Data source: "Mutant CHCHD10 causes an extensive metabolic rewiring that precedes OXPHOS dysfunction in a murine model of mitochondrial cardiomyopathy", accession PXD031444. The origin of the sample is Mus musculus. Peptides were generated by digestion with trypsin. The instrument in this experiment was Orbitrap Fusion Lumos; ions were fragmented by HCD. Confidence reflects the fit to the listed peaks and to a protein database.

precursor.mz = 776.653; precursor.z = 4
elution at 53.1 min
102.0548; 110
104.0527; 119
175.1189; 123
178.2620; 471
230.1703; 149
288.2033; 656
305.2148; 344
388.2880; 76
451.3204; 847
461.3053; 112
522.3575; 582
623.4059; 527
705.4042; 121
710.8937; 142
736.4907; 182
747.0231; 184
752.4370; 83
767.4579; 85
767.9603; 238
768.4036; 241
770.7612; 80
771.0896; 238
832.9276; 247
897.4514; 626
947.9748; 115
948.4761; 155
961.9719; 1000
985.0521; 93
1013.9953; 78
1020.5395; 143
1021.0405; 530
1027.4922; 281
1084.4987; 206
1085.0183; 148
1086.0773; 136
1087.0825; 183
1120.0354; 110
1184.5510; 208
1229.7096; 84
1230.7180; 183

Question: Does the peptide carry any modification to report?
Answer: Yes. On the peptide: a TMTpro tag on K2 and a TMTpro tag on K21.

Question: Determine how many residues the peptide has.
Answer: Peptide length = 21 residues.

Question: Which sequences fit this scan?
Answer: VK(tmtpro)EMTERLEDEEEMNAELTAK(tmtpro), probability 0.99

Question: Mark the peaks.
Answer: {"y1": 451.3204, "y2": 522.3575, "y3": 623.4059, "y4": 736.4907, "b9^2": 710.8937, "b10^2": 768.4036, "b11^2": 832.9276, "b12^2": 897.4514, "b13^2": 961.9719, "b14^2": 1027.4922, "b16^2": 1120.0354, "b16^3": 747.0231, "b17^2": 1184.5510, "immonium E": 102.0548, "immonium M": 104.0527, "whole tag": 305.2148}

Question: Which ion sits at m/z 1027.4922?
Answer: The signal at m/z 1027.4922 is annotated b14^2: the first 14 residues (VKEMTERLEDEEEM), charge 2+.

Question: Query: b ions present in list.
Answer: b9, b10, b11, b12, b13, b14, b16 and b17.

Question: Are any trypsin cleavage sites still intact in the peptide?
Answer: No cut occurred after K2 and R7, so the count is 2.

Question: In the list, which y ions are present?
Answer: y1, y2, y3 and y4.